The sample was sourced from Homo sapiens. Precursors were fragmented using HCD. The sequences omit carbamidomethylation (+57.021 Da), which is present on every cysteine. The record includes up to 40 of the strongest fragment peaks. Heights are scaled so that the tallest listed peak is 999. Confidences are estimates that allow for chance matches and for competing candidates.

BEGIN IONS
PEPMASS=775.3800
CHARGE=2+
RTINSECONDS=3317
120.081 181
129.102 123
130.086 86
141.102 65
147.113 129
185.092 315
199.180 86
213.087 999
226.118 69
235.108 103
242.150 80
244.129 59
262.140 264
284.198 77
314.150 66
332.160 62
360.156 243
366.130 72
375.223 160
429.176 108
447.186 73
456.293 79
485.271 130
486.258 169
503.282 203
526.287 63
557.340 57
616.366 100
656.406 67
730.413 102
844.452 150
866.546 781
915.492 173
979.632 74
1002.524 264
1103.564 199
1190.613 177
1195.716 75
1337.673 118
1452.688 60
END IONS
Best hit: PDFSTSANNIQIDK (99%)
Modifications: none | Molecular formula: C66H104N18O25 | Theoretical neutral mass: 1548.7420 Da | Precursor mass error: +2.2 ppm | From protein: N-acetylgalactosamine kinase (GALK2, Q01415) | Precursor neutral mass: 1548.745 Da
Labelled peaks:
* 120.081 = F immonium
* 129.102 = y1-H2O
* 130.086 = y1-NH3
* 147.113 = y1
* 185.092 = a2
* 213.087 = b2
* 235.108 = int(FS)
* 242.150 = int(IQ)
* 244.129 = y2-H2O
* 262.140 = y2
* 332.160 = a3
* 360.156 = b3
* 375.223 = y3
* 429.176 = b4-H2O
* 447.186 = b4
* 485.271 = y4-H2O
* 486.258 = y4-NH3
* 503.282 = y4
* 616.366 = y5
* 730.413 = y6
* 844.452 = y7
* 915.492 = y8
* 1002.524 = y9
* 1103.564 = y10
* 1190.613 = y11
* 1337.673 = y12
* 1452.688 = y13